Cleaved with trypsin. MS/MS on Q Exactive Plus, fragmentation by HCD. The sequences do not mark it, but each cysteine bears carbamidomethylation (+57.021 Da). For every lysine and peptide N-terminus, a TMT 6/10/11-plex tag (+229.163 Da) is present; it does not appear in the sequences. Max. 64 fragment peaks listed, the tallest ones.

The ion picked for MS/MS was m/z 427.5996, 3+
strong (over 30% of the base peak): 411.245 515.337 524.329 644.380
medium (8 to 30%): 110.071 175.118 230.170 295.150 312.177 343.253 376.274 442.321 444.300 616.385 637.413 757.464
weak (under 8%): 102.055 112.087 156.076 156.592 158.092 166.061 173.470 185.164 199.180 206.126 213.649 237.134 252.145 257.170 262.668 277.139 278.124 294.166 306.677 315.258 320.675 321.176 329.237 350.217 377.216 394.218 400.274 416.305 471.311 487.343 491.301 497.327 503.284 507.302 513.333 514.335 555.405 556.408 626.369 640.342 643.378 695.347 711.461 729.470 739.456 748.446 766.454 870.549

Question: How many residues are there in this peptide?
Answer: Number of residues: 9.

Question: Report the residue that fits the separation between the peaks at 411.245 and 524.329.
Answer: A gap of 113.084 fits leucine or isoleucine (L/I), residue mass 113.084.

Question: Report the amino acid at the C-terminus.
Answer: Arginine, R.

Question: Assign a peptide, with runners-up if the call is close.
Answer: LTAELLVHR
How sure: 0.99

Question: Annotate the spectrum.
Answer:
immonium E 102.055
immonium H 110.071
immonium R-NH3 112.087
y2++ 156.592
y1-NH3+ 158.092
y1+ 175.118
y3++ 206.126
intact tag 230.170
internal VH 237.134
y4++ 262.668
y2-H2O+ 294.166
y2-NH3+ 295.150
y2+ 312.177
a1+ 315.258
b1+ 343.253
internal LVH 350.217
y3-NH3+ 394.218
y3+ 411.245
a2+ 416.305
b2+ 444.300
a3+ 487.343
b3-H2O+ 497.327
y4-NH3+ 507.302
b3+ 515.337
y4+ 524.329
a4+ 616.385
b4-H2O+ 626.369
y5+ 637.413
b4+ 644.380
a5+ 729.470
b5-H2O+ 739.456
y6-H2O+ 748.446
b5+ 757.464
y6+ 766.454
b6+ 870.549

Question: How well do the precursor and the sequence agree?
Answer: Against the calculated m/z of 427.6011, the error is -3.5 ppm.

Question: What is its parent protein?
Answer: Reverse transcriptase domain-containing protein (CTHT_0008870, G0S062, Chaetomium thermophilum), residues 424 to 432.